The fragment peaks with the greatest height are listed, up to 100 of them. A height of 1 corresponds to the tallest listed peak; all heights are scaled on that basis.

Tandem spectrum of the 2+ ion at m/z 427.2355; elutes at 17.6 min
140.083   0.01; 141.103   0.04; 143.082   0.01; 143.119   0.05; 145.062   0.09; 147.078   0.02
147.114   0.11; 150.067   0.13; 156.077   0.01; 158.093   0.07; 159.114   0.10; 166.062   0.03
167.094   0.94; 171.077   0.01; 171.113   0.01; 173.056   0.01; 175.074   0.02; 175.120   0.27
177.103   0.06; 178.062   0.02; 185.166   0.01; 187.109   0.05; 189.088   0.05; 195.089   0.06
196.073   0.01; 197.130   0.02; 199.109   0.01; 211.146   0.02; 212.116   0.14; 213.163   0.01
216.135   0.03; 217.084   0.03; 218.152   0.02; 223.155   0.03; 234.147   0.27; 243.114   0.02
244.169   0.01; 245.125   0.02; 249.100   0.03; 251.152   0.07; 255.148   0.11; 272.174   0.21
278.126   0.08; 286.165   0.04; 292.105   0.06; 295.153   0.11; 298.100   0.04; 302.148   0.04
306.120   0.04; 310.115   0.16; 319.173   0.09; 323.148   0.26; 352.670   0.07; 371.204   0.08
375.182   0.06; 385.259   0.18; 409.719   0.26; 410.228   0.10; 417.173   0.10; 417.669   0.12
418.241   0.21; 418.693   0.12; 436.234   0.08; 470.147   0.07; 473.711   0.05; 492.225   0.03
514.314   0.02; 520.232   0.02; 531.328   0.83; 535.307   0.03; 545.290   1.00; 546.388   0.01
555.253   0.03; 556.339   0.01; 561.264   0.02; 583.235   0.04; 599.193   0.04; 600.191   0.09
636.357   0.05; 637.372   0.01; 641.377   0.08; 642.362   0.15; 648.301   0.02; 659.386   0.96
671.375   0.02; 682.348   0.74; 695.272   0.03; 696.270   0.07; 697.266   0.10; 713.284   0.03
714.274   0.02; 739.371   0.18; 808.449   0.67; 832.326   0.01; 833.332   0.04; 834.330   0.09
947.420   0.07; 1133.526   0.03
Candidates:
- H[Carbamidomethyl]QIVGSR (possible)
- [Carbamidomethyl]-HQIVGSR (possible)
These differ only in where the modification sits.
Protein match: Basement membrane-specific heparan sulfate proteoglycan core protein (HSPG2, P98160)
Location: 2578-2584
Taxon: Homo sapiens
Fragment assignments, assuming the first: y(1)-NH3 = 158.093, a(1) = 167.094, y(1) = 175.120, y(2)-NH3 = 245.125, a(2) = 295.153, y(3)-NH3 = 302.148, b(2)-NH3 = 306.120, y(3) = 319.173, b(2) = 323.148, y(4) = 418.241, b(3) = 436.234, y(5) = 531.328, b(4) = 535.307, y(6)-H2O = 641.377, y(6)-NH3 = 642.362, y(6) = 659.386

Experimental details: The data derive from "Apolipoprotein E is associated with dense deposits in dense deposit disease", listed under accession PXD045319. Sample: Homo sapiens. Recorded for this sample: material: laser-microdissected glomeruli (FFPE kidney biopsy); clinical group: dense deposit disease. Digestion: trypsin.